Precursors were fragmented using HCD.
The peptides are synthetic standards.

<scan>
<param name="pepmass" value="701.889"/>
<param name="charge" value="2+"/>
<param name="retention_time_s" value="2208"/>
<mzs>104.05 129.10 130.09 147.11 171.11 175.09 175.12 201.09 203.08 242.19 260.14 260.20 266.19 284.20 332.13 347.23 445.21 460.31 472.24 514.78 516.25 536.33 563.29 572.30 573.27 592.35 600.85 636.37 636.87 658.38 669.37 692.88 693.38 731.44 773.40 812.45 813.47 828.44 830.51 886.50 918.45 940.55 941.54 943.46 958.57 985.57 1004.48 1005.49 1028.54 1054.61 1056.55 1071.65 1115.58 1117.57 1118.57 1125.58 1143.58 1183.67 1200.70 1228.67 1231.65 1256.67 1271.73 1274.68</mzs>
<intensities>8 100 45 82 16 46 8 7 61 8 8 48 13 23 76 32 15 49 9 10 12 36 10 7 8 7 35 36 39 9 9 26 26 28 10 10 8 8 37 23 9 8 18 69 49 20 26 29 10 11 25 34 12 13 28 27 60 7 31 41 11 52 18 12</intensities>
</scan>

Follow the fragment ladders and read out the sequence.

The precursor, m/z 701.889 with charge state 2+, has neutral mass 1401.763 Da.

y series, C-terminal residue first, counted from water plus a proton (19.018):
y1 147.11: +128.09 = K
y2 260.20: +113.09 = L/I
y3 347.23: +87.03 = S
y4 460.31: +113.08 = L/I
y6 731.44: +271.13 = possibly D + R
y7 830.51: +99.07 = V
y8 958.57: +128.06 = Q
y9 1071.65: +113.08 = L/I
y10 1200.70: +129.05 = E
y11 1271.73: +71.03 = A
From the final y ion to the whole peptide (MH+): 131.04 = M

b series, read from the N-terminus, starting from a proton (1.007):
b2 203.08: +202.07 = possibly A + M, or D + S
b3 332.13: +129.05 = E
b4 445.21: +113.08 = L/I
b5 573.27: +128.06 = Q
b7 828.44: +255.17 = possibly R + V
b8 943.46: +115.02 = D
b9 1056.55: +113.09 = L/I
b10 1143.58: +87.03 = S
b11 1256.67: +113.09 = L/I
Remaining mass between the last b ion and MH+ - H2O: 128.09 = K

The complement of y 731.44 lies 156.10 from b 828.44: R

Peptide match MAELQVRDLSLK; calc. mass 1401.765 Da. Note that the steps do not separate L from I.

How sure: 99%
Fragment assignments: immonium M = 104.05, y1-H2O = 129.10, y1-NH3 = 130.09, y1 = 147.11, a2 = 175.09, int(AE) = 201.09, b2 = 203.08, y2-H2O = 242.19, y2 = 260.20, b3 = 332.13, y3 = 347.23, b4 = 445.21, y4 = 460.31, b8++ = 472.24, y9++ = 536.33, b10-H2O++ = 563.29, b10++ = 572.30, b5 = 573.27, y10++ = 600.85, y11++ = 636.37, y11++ isotope = 636.87, precursor-H2O++ = 692.88, precursor-NH3++ = 693.38, y6 = 731.44, b7 = 828.44, y7 = 830.51, y8-H2O = 940.55, y8-NH3 = 941.54, b8 = 943.46, y8 = 958.57, b9 = 1056.55, y9 = 1071.65, b10-H2O = 1125.58, b10 = 1143.58, y10-NH3 = 1183.67, y10 = 1200.70, a11 = 1228.67, b11 = 1256.67, y11 = 1271.73